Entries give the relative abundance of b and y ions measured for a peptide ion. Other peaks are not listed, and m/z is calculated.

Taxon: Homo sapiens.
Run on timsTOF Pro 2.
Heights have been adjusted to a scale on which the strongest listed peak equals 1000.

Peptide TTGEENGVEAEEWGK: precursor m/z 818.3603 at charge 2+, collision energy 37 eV
{260.124, 331} (b3)
{389.167, 83} (b4)
{390.214, 379} (y3)
{518.209, 379} (b5)
{519.256, 1000} (y4)
{632.252, 497} (b6)
{648.299, 580} (y5)
{689.274, 556} (b7)
{719.336, 621} (y6)
{788.342, 627} (b8)
{848.378, 355} (y7)
{917.385, 414} (b9)
{947.447, 704} (y8)
{988.422, 296} (b10)
{1004.468, 426} (y9)
{1117.464, 231} (b11)
{1118.511, 254} (y10)
{1246.507, 343} (b12)
{1247.554, 539} (y11)
{1432.586, 373} (b13)
{1433.618, 337} (y13)
{1489.608, 118} (b14)

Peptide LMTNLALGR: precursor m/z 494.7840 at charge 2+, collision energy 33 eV
{345.224, 406} (y3)
{416.262, 566} (y4)
{529.346, 916} (y5)
{643.389, 1000} (y6)
{744.436, 482} (y7)
{875.477, 406} (y8)

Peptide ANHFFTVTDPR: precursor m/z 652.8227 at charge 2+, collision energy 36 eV
{272.172, 1000} (y2)
{323.146, 571} (b3)
{470.215, 297} (b4)
{587.315, 211} (y5)
{617.283, 240} (b5)
{688.362, 292} (y6)
{718.331, 366} (b6)
{835.431, 354} (y7)
{918.447, 303} (b8)
{982.499, 171} (y8)
{1033.474, 332} (b9)
{1119.558, 297} (y9)

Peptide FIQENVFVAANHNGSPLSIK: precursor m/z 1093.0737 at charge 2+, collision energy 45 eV
{347.229, 667} (y3)
{518.261, 753} (b4)
{557.366, 1000} (y5)
{632.304, 926} (b5)
{701.419, 457} (y7)
{815.462, 679} (y8)
{878.441, 580} (b7)
{952.521, 839} (y9)
{1066.564, 629} (y10)
{1137.601, 667} (y11)
{1208.638, 457} (y12)
{1454.775, 481} (y14)

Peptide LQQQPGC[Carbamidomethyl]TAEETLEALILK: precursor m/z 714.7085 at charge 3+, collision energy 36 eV
{260.197, 521} (y2)
{370.208, 1000} (b3)
{373.281, 820} (y3)
{486.365, 667} (y4)
{498.267, 872} (b4)
{557.402, 906} (y5)
{652.341, 419} (b6)
{686.445, 325} (y6)
{799.529, 179} (y7)
{822.929, 1000} (y15++)
{900.576, 701} (y8)
{1029.619, 573} (y9)
{1229.699, 402} (y11)
{1343.590, 359} (b12)

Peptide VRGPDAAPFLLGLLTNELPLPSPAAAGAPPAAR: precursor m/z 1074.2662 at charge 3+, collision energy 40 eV
{246.156, 579} (y2)
{511.299, 653} (y5)
{567.307, 737} (y13++)
{582.336, 411} (y6)
{639.357, 116} (y7)
{672.375, 758} (y15++)
{710.394, 790} (y8)
{781.432, 347} (y9)
{882.986, 537} (b17++)
{939.528, 610} (b18++)
{949.521, 221} (y11)
{1044.596, 958} (b20++)
{1133.606, 263} (y13)
{1136.639, 537} (b22++)
{1137.641, 579} (b11)
{1256.202, 1000} (b25++)
{1277.723, 526} (y26++)
{1343.743, 432} (y15)
{1355.750, 674} (b28++)

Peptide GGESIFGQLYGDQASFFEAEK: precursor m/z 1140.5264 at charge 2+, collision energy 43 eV
{244.093, 1000} (b3)
{331.125, 554} (b4)
{347.193, 685} (y3)
{444.209, 826} (b5)
{476.235, 739} (y4)
{591.277, 587} (b6)
{623.304, 283} (y5)
{648.299, 261} (b7)
{770.372, 304} (y6)
{776.357, 978} (b8)
{857.404, 500} (y7)
{889.441, 598} (b9)
{928.441, 435} (y8)
{1052.505, 609} (b10)
{1056.500, 98} (y9)
{1109.526, 228} (b11)
{1171.527, 511} (y10)
{1224.553, 435} (b12)
{1228.548, 978} (y11)
{1352.612, 761} (b13)
{1391.611, 402} (y12)
{1423.649, 511} (b14)
{1504.695, 554} (y13)
{1689.776, 207} (y15)

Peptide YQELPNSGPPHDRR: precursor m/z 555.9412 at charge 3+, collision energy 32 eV
{331.220, 777} (y2)
{340.683, 1000} (y5++)
{417.720, 748} (y7++)
{421.172, 604} (b3)
{461.236, 727} (y8++)
{518.258, 813} (y9++)
{566.784, 748} (y10++)
{623.326, 647} (y11++)
{687.847, 410} (y12++)
{745.352, 547} (b6)
{751.877, 511} (y13++)
{777.411, 331} (y6)
{1220.569, 65} (b11)